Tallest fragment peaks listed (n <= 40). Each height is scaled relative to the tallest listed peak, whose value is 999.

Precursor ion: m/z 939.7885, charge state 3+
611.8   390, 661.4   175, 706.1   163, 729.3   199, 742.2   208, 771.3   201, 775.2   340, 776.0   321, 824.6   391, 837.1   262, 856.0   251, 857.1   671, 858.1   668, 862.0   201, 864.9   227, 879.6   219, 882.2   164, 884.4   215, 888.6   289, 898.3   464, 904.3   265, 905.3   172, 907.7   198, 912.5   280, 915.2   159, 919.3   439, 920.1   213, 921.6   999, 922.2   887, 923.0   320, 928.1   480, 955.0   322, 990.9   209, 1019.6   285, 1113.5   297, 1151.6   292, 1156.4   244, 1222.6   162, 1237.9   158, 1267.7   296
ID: VALQSPDVELVAVNDPFITTDYM[Oxidation]TY, probability 60% / none of these, probability 40%
Matched peaks: b12 2+ 611.8, b13 2+ 661.4, b16 2+ 824.6, b17 2+ 898.3, b9-H2O 921.6, b18 2+ 955.0, b21 2+ 1113.5, b11 1151.6, b12 1222.6, y10 1267.7

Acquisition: Protein cleavage by trypsin. Fragmentation by CID. Fragment masses are of low resolution, good to about 0.5 m/z.